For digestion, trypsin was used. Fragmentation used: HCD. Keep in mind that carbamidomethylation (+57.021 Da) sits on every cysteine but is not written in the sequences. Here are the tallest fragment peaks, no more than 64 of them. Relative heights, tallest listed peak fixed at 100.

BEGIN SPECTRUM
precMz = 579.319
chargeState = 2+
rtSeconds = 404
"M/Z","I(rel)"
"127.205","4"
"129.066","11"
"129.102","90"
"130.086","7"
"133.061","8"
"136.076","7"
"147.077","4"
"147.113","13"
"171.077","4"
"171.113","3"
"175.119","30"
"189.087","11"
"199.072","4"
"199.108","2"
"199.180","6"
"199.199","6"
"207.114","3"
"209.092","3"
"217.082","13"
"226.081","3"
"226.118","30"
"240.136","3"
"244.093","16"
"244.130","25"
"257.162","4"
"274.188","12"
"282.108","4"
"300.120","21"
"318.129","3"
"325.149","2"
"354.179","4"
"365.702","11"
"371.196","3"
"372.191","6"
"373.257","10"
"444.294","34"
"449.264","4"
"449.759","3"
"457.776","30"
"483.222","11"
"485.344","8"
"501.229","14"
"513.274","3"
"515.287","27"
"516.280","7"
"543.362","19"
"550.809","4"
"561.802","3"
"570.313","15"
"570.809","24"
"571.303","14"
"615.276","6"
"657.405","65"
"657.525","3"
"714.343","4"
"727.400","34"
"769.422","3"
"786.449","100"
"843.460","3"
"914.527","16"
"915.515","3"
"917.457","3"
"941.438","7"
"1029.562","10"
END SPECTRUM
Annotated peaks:
m/z 175.12: y1
m/z 274.19: y2
m/z 373.26: y3
m/z 444.29: y4
m/z 543.36: y5
m/z 657.41: y6
m/z 786.45: y7
m/z 457.78: y8++
m/z 1029.56: y9
m/z 515.29: y9++
m/z 550.81: y10++
m/z 129.07: b2
m/z 244.09: b3
m/z 372.19: b4
m/z 501.23: b5
m/z 615.28: b6
m/z 714.34: b7
m/z 257.16: y2-NH3
m/z 769.42: y7-NH3
m/z 449.26: y8-NH3++
m/z 226.08: b3-H2O
m/z 354.18: b4-H2O
m/z 483.22: b5-H2O
m/z 570.31: prec-H2O++
m/z 570.81: prec-NH3++
m/z 171.11: int. VA
m/z 244.13: int. DK
Candidate: GADKENVAVVR
Posterior probability: 99%
Lower-ranked matches: none close
Chemical formula: C48H84N16O17 | Theoretical neutral mass: 1156.6200 Da | Share of listed intensity explained: 57% | Bond coverage: 10 of 10 | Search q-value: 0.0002 | Precursor neutral mass: 1156.623 Da | Order not fixed by the main ion series: none